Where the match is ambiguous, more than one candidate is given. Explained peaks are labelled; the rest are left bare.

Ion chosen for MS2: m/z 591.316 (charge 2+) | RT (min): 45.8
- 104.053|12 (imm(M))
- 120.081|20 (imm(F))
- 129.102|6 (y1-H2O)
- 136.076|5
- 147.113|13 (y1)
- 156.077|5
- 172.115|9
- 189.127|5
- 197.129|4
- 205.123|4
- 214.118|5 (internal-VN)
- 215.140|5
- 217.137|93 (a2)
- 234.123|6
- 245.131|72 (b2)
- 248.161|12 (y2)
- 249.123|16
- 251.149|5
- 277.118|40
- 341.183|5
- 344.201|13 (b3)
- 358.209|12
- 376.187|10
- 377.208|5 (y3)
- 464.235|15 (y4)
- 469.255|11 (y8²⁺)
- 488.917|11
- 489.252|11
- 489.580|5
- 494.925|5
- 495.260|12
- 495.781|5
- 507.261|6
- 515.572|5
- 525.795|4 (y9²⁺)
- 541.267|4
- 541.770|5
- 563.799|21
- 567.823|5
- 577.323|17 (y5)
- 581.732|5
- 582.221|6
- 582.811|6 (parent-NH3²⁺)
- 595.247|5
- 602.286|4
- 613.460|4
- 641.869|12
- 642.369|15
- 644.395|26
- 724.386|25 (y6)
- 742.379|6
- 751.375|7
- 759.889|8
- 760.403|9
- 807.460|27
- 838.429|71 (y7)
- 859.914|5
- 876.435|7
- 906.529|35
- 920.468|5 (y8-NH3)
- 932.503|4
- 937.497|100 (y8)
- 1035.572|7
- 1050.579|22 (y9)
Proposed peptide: MLVNFLSETK
Confidence: 99%
PTMs: none
Explained intensity: 56%
Observed mass: 1180.617 Da

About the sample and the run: Fragmentation mode: HCD. These are synthetic peptides, not a digest.